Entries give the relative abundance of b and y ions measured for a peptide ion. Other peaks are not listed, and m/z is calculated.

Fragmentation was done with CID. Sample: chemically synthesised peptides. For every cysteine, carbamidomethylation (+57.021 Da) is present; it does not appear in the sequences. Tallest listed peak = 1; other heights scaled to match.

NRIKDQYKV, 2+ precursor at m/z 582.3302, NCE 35
246.181 / 0.05 (y(2))
271.151 / 0.01 (b(2))
384.235 / 0.03 (b(3))
459.743 / 0.07 (b(7)^2)
512.330 / 0.14 (b(4))
523.791 / 1.00 (b(8)^2)
525.309 / 0.03 (y(8)^2)
537.303 / 0.14 (y(4))
627.357 / 0.20 (b(5))
652.330 / 0.02 (y(5))
755.416 / 0.08 (b(6))
780.425 / 0.01 (y(6))
893.509 / 0.01 (y(7))
918.479 / 0.11 (b(7))

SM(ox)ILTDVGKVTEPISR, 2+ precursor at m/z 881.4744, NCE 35
262.151 / 0.01 (y(2))
348.159 / 0.13 (b(3))
375.235 / 0.03 (y(3))
461.243 / 0.10 (b(4))
465.274 / 0.01 (y(8)^2)
472.288 / 0.62 (y(4))
481.255 / 0.02 (b(9)^2)
543.319 / 0.03 (y(10)^2)
562.291 / 0.08 (b(5))
581.313 / 0.04 (b(11)^2)
601.330 / 0.17 (y(5))
645.834 / 0.05 (b(12)^2)
651.357 / 0.10 (y(12)^2)
677.317 / 0.17 (b(6))
694.361 / 0.08 (b(13)^2)
702.378 / 0.53 (y(6))
707.899 / 0.13 (y(13)^2)
764.441 / 0.26 (y(14)^2)
776.386 / 0.11 (b(7))
794.419 / 0.04 (b(15)^2)
801.446 / 0.69 (y(7))
833.407 / 0.09 (b(8))
929.541 / 0.24 (y(8))
961.502 / 0.08 (b(9))
986.563 / 1.00 (y(9))
1060.571 / 0.21 (b(10))
1085.631 / 0.54 (y(10))
1161.618 / 0.05 (b(11))
1200.658 / 0.27 (y(11))
1290.661 / 0.24 (b(12))
1301.706 / 0.42 (y(12))
1387.714 / 0.03 (b(13))
1414.790 / 0.08 (y(13))
1500.798 / 0.03 (b(14))
1527.874 / 0.04 (y(14))
1587.830 / 0.04 (b(15))

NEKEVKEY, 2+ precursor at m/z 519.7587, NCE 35
182.081 / 0.08 (y(1))
244.093 / 0.04 (b(2))
251.119 / 0.02 (b(4)^2)
300.653 / 0.01 (b(5)^2)
311.124 / 0.03 (y(2))
334.169 / 0.01 (y(5)^2)
364.701 / 0.12 (b(6)^2)
372.188 / 0.02 (b(3))
398.216 / 0.08 (y(6)^2)
429.222 / 1.00 (b(7)^2)
439.219 / 0.07 (y(3))
462.737 / 0.06 (y(7)^2)
501.230 / 0.23 (b(4))
538.287 / 0.07 (y(4))
600.299 / 0.12 (b(5))
667.330 / 0.09 (y(5))
728.394 / 0.24 (b(6))
795.425 / 0.15 (y(6))
857.436 / 0.07 (b(7))
924.467 / 0.01 (y(7))

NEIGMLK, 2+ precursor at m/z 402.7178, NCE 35
147.113 / 0.02 (y(1))
224.633 / 0.01 (y(4)^2)
244.093 / 0.42 (b(2))
260.197 / 0.05 (y(2))
281.175 / 0.01 (y(5)^2)
345.696 / 0.01 (y(6)^2)
357.177 / 0.18 (b(3))
391.237 / 0.01 (y(3))
414.198 / 0.01 (b(4))
448.259 / 0.43 (y(4))
545.239 / 0.02 (b(5))
561.343 / 1.00 (y(5))
658.323 / 0.02 (b(6))
690.385 / 0.03 (y(6))

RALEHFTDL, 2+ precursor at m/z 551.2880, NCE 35
228.146 / 0.01 (b(2))
247.129 / 0.03 (y(2))
304.169 / 0.11 (b(5)^2)
341.230 / 0.02 (b(3))
348.177 / 0.04 (y(3))
377.703 / 0.13 (b(6)^2)
381.177 / 0.01 (y(6)^2)
428.227 / 0.34 (b(7)^2)
470.272 / 0.11 (b(4))
473.237 / 0.01 (y(8)^2)
485.741 / 1.00 (b(8)^2)
495.245 / 0.17 (y(4))
607.331 / 0.27 (b(5))
632.304 / 0.04 (y(5))
754.399 / 0.20 (b(6))
761.346 / 0.01 (y(6))
855.447 / 0.03 (b(7))
874.430 / 0.01 (y(7))
945.468 / 0.01 (y(8))
970.474 / 0.01 (b(8))

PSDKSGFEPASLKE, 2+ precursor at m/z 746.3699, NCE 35
276.155 / 0.16 (y(2))
300.119 / 0.13 (b(3))
360.172 / 0.01 (b(7)^2)
387.206 / 0.02 (y(7)^2)
389.239 / 0.07 (y(3))
424.693 / 0.01 (b(8)^2)
428.214 / 0.27 (b(4))
473.219 / 0.03 (b(9)^2)
476.271 / 0.12 (y(4))
489.251 / 0.01 (y(9)^2)
508.738 / 0.02 (b(10)^2)
515.246 / 0.08 (b(5))
547.309 / 0.03 (y(5))
552.254 / 0.05 (b(11)^2)
572.267 / 0.05 (b(6))
596.814 / 0.19 (y(11)^2)
608.796 / 0.16 (b(12)^2)
644.361 / 0.91 (y(6))
654.328 / 0.13 (y(12)^2)
672.843 / 0.91 (b(13)^2)
697.844 / 0.15 (y(13)^2)
719.336 / 0.25 (b(7))
773.404 / 0.11 (y(7))
848.378 / 1.00 (b(8))
920.472 / 0.09 (y(8))
945.431 / 0.03 (b(9))
977.494 / 0.35 (y(9))
1016.468 / 0.26 (b(10))
1064.526 / 0.58 (y(10))
1103.500 / 0.21 (b(11))
1192.621 / 0.14 (y(11))
1216.584 / 0.78 (b(12))
1307.648 / 0.05 (y(12))
1344.679 / 0.01 (b(13))
1394.680 / 0.02 (y(13))

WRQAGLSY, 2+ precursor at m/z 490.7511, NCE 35
182.081 / 0.37 (y(1))
269.113 / 0.73 (y(2))
300.156 / 0.04 (b(5)^2)
343.188 / 0.08 (b(2))
356.698 / 0.04 (b(6)^2)
382.197 / 0.06 (y(3))
397.711 / 0.01 (y(7)^2)
400.214 / 0.40 (b(7)^2)
439.219 / 0.06 (y(4))
471.246 / 0.04 (b(3))
510.256 / 0.02 (y(5))
542.283 / 0.17 (b(4))
599.305 / 0.08 (b(5))
638.314 / 0.05 (y(6))
712.389 / 1.00 (b(6))
794.416 / 0.02 (y(7))
799.421 / 0.57 (b(7))

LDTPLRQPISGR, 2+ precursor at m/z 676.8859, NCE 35
229.118 / 0.01 (b(2))
232.140 / 0.01 (y(2))
319.172 / 0.01 (y(3))
329.188 / 0.01 (y(6)^2)
330.166 / 0.01 (b(3))
407.238 / 0.01 (y(7)^2)
412.735 / 0.01 (b(7)^2)
427.219 / 0.01 (b(4))
432.257 / 0.01 (y(4))
461.261 / 0.01 (b(8)^2)
463.780 / 0.01 (y(8)^2)
512.307 / 0.02 (y(9)^2)
529.309 / 0.02 (y(5))
540.303 / 0.01 (b(5))
561.319 / 0.01 (b(10)^2)
562.830 / 1.00 (y(10)^2)
589.830 / 0.01 (b(11)^2)
620.344 / 0.01 (y(11)^2)
657.368 / 0.02 (y(6))
696.404 / 0.01 (b(6))
813.469 / 0.01 (y(7))
824.462 / 0.01 (b(7))
921.515 / 0.01 (b(8))
926.553 / 0.01 (y(8))
1023.606 / 0.01 (y(9))
1034.599 / 0.01 (b(9))
1121.631 / 0.01 (b(10))
1124.653 / 0.01 (y(10))
1178.653 / 0.01 (b(11))
1239.680 / 0.01 (y(11))

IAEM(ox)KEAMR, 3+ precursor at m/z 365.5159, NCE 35
175.119 / 0.03 (y(1))
185.128 / 0.11 (b(2))
189.102 / 0.01 (y(3)^2)
295.154 / 0.04 (b(5)^2)
306.159 / 0.10 (y(2))
314.171 / 0.03 (b(3))
317.671 / 0.03 (y(5)^2)
377.197 / 0.05 (y(3))
391.188 / 0.15 (y(6)^2)
395.194 / 0.01 (b(7)^2)
455.710 / 0.43 (y(7)^2)
460.714 / 0.04 (b(8)^2)
461.206 / 0.04 (b(4))
491.228 / 1.00 (y(8)^2)
506.239 / 0.02 (y(4))
589.301 / 0.01 (b(5))
634.334 / 0.01 (y(5))
718.344 / 0.01 (b(6))
781.370 / 0.01 (y(6))
789.381 / 0.01 (b(7))

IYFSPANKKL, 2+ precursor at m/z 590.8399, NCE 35
260.197 / 0.17 (y(2))
277.155 / 0.55 (b(2))
335.716 / 0.16 (y(6)^2)
379.232 / 0.11 (y(7)^2)
388.292 / 0.07 (y(3))
424.223 / 0.18 (b(3))
452.766 / 0.60 (y(8)^2)
461.245 / 0.07 (b(8)^2)
502.335 / 0.19 (y(4))
511.255 / 0.32 (b(4))
534.298 / 1.00 (y(9)^2)
573.372 / 0.48 (y(5))
608.308 / 0.04 (b(5))
670.425 / 0.54 (y(6))
679.345 / 0.02 (b(6))
757.457 / 0.51 (y(7))
793.388 / 0.03 (b(7))
904.525 / 0.81 (y(8))
921.483 / 0.21 (b(8))
1049.578 / 0.03 (b(9))
1067.588 / 0.06 (y(9))